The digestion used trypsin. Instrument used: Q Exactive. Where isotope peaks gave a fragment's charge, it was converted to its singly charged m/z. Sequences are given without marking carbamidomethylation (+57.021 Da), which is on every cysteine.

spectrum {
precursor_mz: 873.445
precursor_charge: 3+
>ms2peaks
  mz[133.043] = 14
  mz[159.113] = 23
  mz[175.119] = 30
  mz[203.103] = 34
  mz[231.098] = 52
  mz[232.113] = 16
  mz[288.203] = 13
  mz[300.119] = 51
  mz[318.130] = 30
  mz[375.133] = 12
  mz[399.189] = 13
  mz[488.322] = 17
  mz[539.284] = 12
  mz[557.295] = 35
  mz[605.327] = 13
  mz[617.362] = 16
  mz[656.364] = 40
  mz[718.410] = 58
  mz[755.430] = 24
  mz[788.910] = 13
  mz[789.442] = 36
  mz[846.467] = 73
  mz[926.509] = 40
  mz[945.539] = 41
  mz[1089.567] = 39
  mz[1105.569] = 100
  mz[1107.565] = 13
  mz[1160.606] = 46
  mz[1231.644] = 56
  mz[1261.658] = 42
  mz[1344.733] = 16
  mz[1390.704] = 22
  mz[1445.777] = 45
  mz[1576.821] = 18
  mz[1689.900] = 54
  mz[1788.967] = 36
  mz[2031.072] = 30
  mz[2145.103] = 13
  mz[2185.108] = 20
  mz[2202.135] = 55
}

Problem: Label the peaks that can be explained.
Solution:
  175.119 y1 +R
  605.327 y5
  718.410 y6 +L
  789.442 y7 +A
  926.509 y8 +H
  1089.567 y9 +Y
  1160.606 y10 +A
  1231.644 y11 +A
  1344.733 y12 +L
  1445.777 y13 +T
  1576.821 y14 +M
  788.910 y14²⁺
  1689.900 y15 +L
  1788.967 y16 +V
  2031.072 y19 +GGQ
  2145.103 y20 +N
  2202.135 y21 +G
  231.098 b2 +TE
  318.130 b3 +S
  2185.108 y21-NH3
  300.119 b3-H2O
  399.189 b4-H2O
  203.103 a2

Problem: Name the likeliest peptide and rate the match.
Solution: {"TESVGNGGQVLMTLAAYHALSTLER": 0.99}

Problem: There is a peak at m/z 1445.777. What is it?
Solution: At m/z 1445.777 the ion is y13, which denotes the last 13 residues (TLAAYHALSTLER), charge 1+.

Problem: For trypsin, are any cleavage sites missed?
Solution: None were missed.

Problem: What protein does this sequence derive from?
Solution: adenylate cyclase (Tb04.3I12.1040, Q583D2), residues 1015 to 1039.

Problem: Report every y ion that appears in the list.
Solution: y1, y5, y6, y7, y8, y9, y10, y11, y12, y13, y14, y15, y16, y19, y20 and y21.